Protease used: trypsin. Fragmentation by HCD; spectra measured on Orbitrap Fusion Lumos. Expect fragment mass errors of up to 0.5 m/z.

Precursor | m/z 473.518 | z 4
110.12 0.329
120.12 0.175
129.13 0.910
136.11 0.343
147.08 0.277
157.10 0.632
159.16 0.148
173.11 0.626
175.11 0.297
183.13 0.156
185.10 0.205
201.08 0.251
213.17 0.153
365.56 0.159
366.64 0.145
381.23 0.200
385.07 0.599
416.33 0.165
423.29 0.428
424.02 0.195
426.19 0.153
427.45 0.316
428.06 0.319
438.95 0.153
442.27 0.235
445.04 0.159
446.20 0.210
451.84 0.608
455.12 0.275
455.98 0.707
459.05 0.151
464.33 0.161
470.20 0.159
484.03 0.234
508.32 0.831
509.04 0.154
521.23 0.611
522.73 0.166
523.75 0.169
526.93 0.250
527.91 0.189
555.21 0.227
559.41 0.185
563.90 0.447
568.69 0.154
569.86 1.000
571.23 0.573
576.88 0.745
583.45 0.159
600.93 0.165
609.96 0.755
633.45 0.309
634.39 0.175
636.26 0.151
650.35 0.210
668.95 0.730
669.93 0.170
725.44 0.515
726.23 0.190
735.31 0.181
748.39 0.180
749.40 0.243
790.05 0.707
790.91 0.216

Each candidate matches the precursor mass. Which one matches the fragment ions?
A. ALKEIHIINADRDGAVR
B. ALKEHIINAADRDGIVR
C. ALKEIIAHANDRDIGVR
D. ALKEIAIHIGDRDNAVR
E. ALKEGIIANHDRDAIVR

Answer: D
The b and y ions that match come to 15 for A, 11 for B, 19 for C, 23 for D and 13 for E.

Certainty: 0.99
Fragment annotation: 175.11 (y_1); 451.84 (y_8++); 508.32 (y_9++); 576.88 (y_10++); 385.07 (y_10+++); 633.45 (y_11++); 668.95 (y_12++); 725.44 (y_13++); 790.05 (y_14++); 569.86 (y_15+++); 185.10 (b_2); 442.27 (b_4); 555.21 (b_5); 438.95 (b_8++); 523.75 (b_10++); 110.12 (imm(H))